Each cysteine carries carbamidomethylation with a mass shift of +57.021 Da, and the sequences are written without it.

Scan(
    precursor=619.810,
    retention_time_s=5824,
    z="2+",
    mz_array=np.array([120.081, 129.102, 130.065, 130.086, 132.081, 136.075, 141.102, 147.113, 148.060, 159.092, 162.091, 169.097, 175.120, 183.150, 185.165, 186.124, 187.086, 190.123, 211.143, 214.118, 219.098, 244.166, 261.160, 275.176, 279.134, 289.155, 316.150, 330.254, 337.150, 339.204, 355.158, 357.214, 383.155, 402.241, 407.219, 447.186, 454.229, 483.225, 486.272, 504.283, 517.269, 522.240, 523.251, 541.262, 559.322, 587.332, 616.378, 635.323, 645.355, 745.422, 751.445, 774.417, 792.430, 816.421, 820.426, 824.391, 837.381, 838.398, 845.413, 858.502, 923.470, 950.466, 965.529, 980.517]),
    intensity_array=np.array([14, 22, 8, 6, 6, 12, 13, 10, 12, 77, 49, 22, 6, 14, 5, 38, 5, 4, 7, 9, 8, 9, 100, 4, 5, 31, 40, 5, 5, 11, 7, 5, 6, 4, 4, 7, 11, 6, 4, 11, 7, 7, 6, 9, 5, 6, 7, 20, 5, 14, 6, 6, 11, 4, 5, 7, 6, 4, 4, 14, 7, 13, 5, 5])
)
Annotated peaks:
148.060 → y(1) +E
219.098 → y(2) +A
316.150 → y(3) +P
447.186 → y(4) +M
837.381 → y(7) +DKF
950.466 → y(8) +L
289.155 → b(2) +[Delta:H(2)C(2)]-VY
402.241 → b(3) +L
517.269 → b(4) +D
645.355 → b(5) +K
792.430 → b(6) +F
923.470 → b(7) +M
774.417 → b(6)-H2O
261.160 → a(2)
357.214 → int. LDK
504.283 → int. LDKF
522.240 → int. DKFM
120.081 → imm F
136.075 → imm Y
Match: [Delta:H(2)C(2)]-VYLDKFMPAE
Posterior probability: 0.85
Alternatives: anything else (confidence 0.15)
PTMs: an acetaldehyde adduct on the N-terminus
Backbone bonds with an ion: 8 of 9
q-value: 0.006
Source protein: Apolipoprotein A-II (apoa2, A0A8C4DAE6)
Protein positions: 134-143
Protein's organism: Dicentrarchus labrax
Stretches of unproven order: V1-Y2

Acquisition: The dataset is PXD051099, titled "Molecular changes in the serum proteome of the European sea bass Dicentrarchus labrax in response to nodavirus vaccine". The biological material was derived from Dicentrarchus labrax. Recorded for this sample: material: blood serum. Digestion enzyme: trypsin. Spectrometer: Orbitrap Exploris 480.